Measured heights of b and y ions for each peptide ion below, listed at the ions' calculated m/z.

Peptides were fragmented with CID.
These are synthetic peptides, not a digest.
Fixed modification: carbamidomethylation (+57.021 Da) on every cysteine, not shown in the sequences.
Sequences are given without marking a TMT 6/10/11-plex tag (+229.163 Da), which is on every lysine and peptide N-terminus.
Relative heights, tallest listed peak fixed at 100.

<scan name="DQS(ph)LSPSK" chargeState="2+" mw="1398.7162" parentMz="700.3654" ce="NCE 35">
<mz>345.197 376.276 463.308 464.241 473.256 560.361 640.254 647.393 753.338 760.477 840.370 927.475 937.423 1024.455 1055.534</mz>
<rel>30 13 9 2 16 100 2 46 2 54 17 5 5 1 2</rel>
<ion>"b1" "y1" "y2" "y6^2" "b2" "y3" "b3" "y4" "b4" "y5" "b5" "y6" "b6" "b7" "y7"</ion>
</scan>

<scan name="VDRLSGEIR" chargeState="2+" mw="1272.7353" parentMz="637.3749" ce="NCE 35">
<mz>288.203 329.239 415.746 444.266 473.259 474.267 493.777 550.319 561.299 600.367 674.383 800.483 830.484 857.504 945.511 986.547 1099.631</mz>
<rel>74 3 12 36 2 2 5 8 2 4 10 1 22 5 2 100 12</rel>
<ion>"y2" "b1" "y7^2" "b2" "y8^2" "y4" "b7^2" "b8^2" "y5" "b3" "y6" "b5" "y7" "b6" "y8" "b7" "b8"</ion>
</scan>

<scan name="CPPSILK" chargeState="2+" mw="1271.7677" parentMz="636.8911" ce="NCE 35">
<mz>376.276 390.201 393.768 442.294 487.254 489.360 602.444 671.338 689.476 784.422 786.529 883.581 897.507</mz>
<rel>12 51 5 38 2 13 5 3 9 5 12 100 5</rel>
<ion>"y1" "b1" "y5^2" "y6^2" "b2" "y2" "y3" "b4" "y4" "b5" "y5" "y6" "b6"</ion>
</scan>